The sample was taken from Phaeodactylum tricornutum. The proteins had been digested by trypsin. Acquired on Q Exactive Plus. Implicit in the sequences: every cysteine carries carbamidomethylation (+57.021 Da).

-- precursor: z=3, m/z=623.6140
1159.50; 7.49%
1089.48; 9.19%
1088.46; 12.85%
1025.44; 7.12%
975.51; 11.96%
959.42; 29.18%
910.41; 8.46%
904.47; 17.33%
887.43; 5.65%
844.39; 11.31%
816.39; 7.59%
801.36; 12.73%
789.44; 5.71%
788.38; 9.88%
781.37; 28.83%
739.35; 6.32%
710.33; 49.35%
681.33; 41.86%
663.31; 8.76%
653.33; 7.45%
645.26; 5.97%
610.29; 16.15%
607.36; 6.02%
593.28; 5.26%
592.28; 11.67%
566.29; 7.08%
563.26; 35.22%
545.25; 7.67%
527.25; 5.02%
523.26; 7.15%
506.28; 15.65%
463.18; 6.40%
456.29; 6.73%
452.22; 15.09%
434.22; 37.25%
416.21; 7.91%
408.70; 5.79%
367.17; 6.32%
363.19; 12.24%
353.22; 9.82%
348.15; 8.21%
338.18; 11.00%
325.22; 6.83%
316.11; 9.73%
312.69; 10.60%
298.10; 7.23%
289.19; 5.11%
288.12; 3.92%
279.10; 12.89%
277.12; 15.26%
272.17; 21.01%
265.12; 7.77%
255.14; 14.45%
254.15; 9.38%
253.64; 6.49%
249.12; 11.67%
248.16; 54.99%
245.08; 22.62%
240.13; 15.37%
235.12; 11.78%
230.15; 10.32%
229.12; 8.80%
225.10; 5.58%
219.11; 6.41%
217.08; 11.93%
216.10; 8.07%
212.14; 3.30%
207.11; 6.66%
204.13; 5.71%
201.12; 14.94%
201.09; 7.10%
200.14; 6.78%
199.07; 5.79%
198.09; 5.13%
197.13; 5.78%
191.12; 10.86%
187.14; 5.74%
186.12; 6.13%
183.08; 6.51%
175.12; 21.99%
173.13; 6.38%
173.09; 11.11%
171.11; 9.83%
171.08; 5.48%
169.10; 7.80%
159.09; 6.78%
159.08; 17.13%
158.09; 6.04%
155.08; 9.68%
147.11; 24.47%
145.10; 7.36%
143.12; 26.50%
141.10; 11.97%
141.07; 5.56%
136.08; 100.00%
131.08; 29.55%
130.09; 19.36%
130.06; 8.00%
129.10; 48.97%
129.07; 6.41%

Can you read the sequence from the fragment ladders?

From precursor m/z 623.6140 and charge 3+, the neutral mass comes to 1867.820 Da.

y series, C-terminal residue first, counted from water plus a proton (19.018):
y1 147.11: +128.09 = K
y2 248.16: +101.05 = T
y3 363.19: +115.03 = D
y4 434.22: +71.03 = A
y5 563.26: +129.04 = E
y6 710.33: +147.07 = F
y7 781.37: +71.04 = A
y8 910.41: +129.04 = E
y9 1025.44: +115.03 = D
Step from the last y ion to MH+: 843.39 = an open gap

b series read N-terminus first; origin at a proton (1.007):
b2 159.08: +158.07 = a gap that may be A + S, or G + T (this step gives no order)
b3 216.10: +57.02 = G
b5 452.22: +236.12 = a gap that may be H + V (this step gives no order)
b7 610.29: +158.07 = a gap that may be A + S, or G + T (this step gives no order)
b8 681.33: +71.04 = A
b9 844.39: +163.06 = Y
b10 959.42: +115.03 = D
b11 1088.46: +129.04 = E
b12 1159.50: +71.04 = A

What the steps support is [gap 158.07]G[gap 236.12][gap 158.07]AYDEAFEADTK; they leave the rest open.

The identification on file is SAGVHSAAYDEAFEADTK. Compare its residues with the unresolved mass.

158.07 = SA (calculated 158.069)
236.12 = VH (calculated 236.127)
158.07 = SA (calculated 158.069)
Whole peptide: calculated 1867.822 Da, measured 1867.820.

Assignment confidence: 0.99
Annotation:
* 129.07 = internal AG
* 129.10 = y1-H2O
* 130.09 = y1-NH3
* 131.08 = a2
* 136.08 = imm(Y)
* 141.07 = b2-H2O
* 147.11 = y1
* 159.08 = b2
* 173.09 = y3-H2O^2
* 183.08 = internal EA-H2O
* 191.12 = internal AF-CO
* 198.09 = b3-H2O
* 199.07 = internal DT-H2O
* 201.09 = internal EA
* 216.10 = b3
* 217.08 = internal DT
* 219.11 = internal AF
* 225.10 = internal HS
* 230.15 = y2-H2O
* 245.08 = internal DE
* 248.16 = y2
* 249.12 = internal FE-CO
* 277.12 = internal FE
* 279.10 = internal YD
* 288.12 = internal ADT
* 298.10 = internal DEA-H2O
* 316.11 = internal DEA
* 348.15 = internal EAF
* 363.19 = y3
* 367.17 = internal HSAA
* 416.21 = y4-H2O
* 434.22 = y4
* 452.22 = b5
* 463.18 = internal DEAF
* 545.25 = y5-H2O
* 563.26 = y5
* 592.28 = b7-H2O
* 610.29 = b7
* 653.33 = a8
* 663.31 = b8-H2O
* 681.33 = b8
* 710.33 = y6
* 781.37 = y7
* 844.39 = b9
* 910.41 = y8
* 959.42 = b10
* 1025.44 = y9
* 1088.46 = b11
* 1159.50 = b12